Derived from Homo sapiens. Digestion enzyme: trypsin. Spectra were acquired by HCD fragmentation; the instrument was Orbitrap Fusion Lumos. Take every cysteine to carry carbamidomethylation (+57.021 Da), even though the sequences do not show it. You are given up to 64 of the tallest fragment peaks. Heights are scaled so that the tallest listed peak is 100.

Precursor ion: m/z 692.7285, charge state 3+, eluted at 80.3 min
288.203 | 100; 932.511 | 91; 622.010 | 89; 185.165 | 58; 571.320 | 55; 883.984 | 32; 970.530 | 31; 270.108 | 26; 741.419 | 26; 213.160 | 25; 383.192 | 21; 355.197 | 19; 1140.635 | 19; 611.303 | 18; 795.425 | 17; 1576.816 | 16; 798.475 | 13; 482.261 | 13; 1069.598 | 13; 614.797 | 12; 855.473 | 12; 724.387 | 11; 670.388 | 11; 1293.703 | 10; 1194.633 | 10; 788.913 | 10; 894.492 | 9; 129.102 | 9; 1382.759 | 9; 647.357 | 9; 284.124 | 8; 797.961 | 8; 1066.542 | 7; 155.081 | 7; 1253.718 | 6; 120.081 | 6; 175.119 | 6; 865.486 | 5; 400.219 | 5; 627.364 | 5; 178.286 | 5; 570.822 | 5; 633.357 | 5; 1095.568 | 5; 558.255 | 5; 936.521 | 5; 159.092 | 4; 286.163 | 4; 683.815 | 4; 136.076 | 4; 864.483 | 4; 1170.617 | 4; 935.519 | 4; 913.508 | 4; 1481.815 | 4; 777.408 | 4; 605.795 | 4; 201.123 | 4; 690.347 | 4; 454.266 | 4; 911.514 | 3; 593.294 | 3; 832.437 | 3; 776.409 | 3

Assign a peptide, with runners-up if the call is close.
IVPGDIVEIAVGDKVPADIR, 0.99

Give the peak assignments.
mz,ion
155.08,internal PG
175.12,y1
185.17,a2
213.16,b2
270.11,internal PGD
284.12,internal PAD
286.16,y5++
288.20,y2
383.19,internal PGDI
400.22,internal VGDK
454.27,a5
482.26,b5
570.82,y11++
571.32,y5
611.30,internal PGDIVE
622.01,y18+++
627.36,y12++
670.39,y6
741.42,y14++
797.96,y15++
798.48,y7
855.47,y16++
883.98,y17++
913.51,y8
932.51,y18++
970.53,y9
1069.60,y10
1140.64,y11
1253.72,y12
1382.76,y13